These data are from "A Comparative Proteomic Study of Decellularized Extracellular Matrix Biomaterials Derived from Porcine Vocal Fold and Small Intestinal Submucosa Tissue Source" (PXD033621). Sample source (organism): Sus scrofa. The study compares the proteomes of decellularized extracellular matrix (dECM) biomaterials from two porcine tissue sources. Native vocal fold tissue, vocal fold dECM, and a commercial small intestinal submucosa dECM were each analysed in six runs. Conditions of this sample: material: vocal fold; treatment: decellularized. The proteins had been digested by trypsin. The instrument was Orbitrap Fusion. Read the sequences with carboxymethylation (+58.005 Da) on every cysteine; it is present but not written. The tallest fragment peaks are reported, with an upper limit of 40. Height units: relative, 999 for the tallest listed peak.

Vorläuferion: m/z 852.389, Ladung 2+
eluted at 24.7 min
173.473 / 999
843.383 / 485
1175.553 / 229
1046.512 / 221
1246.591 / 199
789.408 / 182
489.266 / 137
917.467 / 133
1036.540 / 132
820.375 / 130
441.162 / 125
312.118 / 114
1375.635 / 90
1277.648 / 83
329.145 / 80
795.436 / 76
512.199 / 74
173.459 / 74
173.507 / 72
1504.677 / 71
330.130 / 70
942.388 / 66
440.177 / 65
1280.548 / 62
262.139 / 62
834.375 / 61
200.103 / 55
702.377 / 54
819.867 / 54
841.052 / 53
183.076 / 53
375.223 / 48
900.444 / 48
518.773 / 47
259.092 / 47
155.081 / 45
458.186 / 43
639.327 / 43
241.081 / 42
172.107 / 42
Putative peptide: QAEEAEEQSNVNLS[Formyl]K
ID confidence: fairly high
Formula: C68H110N20O31
Monoisotopic mass: 1702.7646 Da
Backbone bonds with an ion: 11 of 14
Residues whose order the peaks leave open: Q1-A2, N10-V11, S14-K15
Ion assignments: 172.107 = a2, 183.076 = b2-NH3, 200.103 = b2, 241.081 = int(EE-H2O), 259.092 = int(EE), 262.139 = y2, 312.118 = b3-NH3, 329.145 = b3, 330.130 = int(AEE), 375.223 = y3, 440.177 = b4-H2O, 441.162 = b4-NH3, 458.186 = b4, 489.266 = y4, 512.199 = b5-NH3, 702.377 = y6, 789.408 = y7, 843.383 = precursor-H2O++, 900.444 = y8-NH3, 917.467 = y8, 1046.512 = y9, 1175.553 = y10, 1246.591 = y11, 1375.635 = y12, 1504.677 = y13